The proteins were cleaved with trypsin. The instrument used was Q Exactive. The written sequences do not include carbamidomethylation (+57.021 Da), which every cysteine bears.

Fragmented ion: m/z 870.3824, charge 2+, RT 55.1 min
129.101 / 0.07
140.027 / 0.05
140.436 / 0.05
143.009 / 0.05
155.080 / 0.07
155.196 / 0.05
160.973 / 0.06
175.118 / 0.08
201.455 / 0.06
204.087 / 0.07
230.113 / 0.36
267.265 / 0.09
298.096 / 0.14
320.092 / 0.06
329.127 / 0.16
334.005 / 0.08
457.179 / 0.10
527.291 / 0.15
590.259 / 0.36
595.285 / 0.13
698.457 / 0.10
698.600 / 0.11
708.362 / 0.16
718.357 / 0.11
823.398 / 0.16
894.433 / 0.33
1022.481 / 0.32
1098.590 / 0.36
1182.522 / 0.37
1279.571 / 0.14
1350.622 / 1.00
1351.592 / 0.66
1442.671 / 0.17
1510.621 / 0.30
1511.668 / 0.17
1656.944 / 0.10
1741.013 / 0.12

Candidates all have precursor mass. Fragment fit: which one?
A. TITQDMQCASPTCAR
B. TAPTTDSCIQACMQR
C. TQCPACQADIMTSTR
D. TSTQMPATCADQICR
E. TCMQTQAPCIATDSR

Selected: C, TQCPACQADIMTSTR.

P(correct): 99%
Ion assignments:
- y12, 1350.622
- y10, 1182.522
- b2, 230.113
- y8, 894.433
- y9, 1022.481
- y13, 1510.621
- y7, 823.398
- internal CPA, 329.127
- y6, 708.362
- y5, 595.285
- y1, 175.118